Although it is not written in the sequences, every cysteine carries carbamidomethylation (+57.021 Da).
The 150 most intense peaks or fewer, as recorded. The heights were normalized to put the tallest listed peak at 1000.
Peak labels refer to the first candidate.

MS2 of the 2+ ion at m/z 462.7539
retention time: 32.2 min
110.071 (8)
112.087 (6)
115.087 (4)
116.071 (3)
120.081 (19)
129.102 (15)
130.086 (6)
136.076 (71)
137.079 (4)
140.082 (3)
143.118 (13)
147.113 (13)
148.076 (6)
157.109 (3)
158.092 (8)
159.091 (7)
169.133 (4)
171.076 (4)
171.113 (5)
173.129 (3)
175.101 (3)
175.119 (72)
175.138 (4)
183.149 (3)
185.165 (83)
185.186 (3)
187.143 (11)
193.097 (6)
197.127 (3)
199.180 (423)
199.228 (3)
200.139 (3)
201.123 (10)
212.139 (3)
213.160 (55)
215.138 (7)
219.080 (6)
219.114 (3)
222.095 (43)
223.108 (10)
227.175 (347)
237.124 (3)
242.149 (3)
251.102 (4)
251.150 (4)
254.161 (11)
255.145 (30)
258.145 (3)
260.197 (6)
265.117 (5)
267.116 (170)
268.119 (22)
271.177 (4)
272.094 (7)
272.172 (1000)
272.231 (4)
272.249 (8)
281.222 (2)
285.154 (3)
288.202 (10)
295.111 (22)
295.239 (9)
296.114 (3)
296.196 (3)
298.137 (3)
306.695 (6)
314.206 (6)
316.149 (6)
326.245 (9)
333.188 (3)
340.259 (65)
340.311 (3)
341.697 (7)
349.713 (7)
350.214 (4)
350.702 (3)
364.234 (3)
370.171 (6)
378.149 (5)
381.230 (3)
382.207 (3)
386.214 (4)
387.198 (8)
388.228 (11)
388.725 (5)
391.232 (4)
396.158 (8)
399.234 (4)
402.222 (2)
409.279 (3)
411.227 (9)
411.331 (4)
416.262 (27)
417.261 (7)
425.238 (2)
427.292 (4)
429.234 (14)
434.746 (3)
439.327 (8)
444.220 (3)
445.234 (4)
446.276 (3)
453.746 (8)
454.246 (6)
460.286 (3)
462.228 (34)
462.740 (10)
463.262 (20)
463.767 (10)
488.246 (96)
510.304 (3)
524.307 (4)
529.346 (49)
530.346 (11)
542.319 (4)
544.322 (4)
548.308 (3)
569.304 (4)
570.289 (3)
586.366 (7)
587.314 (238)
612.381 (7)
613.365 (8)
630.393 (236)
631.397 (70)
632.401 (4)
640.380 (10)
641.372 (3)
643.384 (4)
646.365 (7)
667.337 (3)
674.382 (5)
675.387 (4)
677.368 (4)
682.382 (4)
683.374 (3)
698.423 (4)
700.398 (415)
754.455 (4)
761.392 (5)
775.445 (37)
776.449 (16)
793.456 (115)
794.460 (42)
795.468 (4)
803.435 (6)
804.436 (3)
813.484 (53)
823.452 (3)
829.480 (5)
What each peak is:
175.119: y1
288.202: y2
416.262: y3
529.346: y4
630.393: y5
793.456: y6
295.111: b2
396.158: b3
157.109: y1-H2O
158.092: y1-NH3
271.177: y2-NH3
399.234: y3-NH3
612.381: y5-H2O
613.365: y5-NH3
306.695: y5-H2O++
775.445: y6-H2O
388.228: y6-H2O++
378.149: b3-H2O
267.116: a2
453.746: prec-H2O++
112.087: immonium R-NH3
136.076: immonium Y
137.079: immonium Y M+1
268.119: a2 M+1
296.114: b2 M+1
417.261: y3 M+1
454.246: prec-H2O++ M+1
530.346: y4 M+1
631.397: y5 M+1
632.401: y5 M+2
776.449: y6-H2O M+1
794.460: y6 M+1
795.468: y6 M+2
Proposed peptide: MYTLQLR [0.99]
Modifications: none
Calculated mass: 923.4899 Da
Precursor mass error: +3.6 ppm
Explained intensity: 24%
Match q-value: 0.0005
Stretches of unproven order: none

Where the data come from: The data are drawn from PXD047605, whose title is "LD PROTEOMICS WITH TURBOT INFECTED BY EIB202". The biological material was derived from Scophthalmus maximus. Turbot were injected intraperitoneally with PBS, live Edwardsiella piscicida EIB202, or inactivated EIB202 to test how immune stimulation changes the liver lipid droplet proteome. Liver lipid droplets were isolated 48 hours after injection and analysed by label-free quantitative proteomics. Digested with trypsin. Spectra were acquired by HCD fragmentation; the instrument was Q Exactive HF.